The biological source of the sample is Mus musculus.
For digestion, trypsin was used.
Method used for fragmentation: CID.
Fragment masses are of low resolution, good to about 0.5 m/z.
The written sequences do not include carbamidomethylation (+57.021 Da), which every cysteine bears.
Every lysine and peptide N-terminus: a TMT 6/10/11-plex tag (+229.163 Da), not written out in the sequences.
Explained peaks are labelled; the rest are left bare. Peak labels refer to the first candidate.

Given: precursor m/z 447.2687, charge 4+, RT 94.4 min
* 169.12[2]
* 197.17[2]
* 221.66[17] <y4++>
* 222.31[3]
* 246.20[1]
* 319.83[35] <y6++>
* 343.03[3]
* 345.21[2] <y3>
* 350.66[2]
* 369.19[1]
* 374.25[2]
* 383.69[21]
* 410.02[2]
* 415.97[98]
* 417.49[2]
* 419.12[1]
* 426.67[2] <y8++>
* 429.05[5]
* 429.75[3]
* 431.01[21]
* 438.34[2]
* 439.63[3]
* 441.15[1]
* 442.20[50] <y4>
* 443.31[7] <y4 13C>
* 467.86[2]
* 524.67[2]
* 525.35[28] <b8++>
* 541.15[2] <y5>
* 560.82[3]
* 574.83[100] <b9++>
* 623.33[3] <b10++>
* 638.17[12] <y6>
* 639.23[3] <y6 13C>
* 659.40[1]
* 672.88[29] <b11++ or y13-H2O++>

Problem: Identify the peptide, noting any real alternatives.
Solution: GHAVNLLDVPVPVAR
How sure: 0.99

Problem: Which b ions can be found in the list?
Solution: b8, b9 and b10.

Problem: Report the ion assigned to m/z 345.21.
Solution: The peak at m/z 345.21 is y3: the last 3 residues (VAR), charge 1+.

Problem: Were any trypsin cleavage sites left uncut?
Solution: Zero missed sites.

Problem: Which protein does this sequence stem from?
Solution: Dynamin-1-like protein (Dnm1l, Q8K1M6), residues 620 to 634.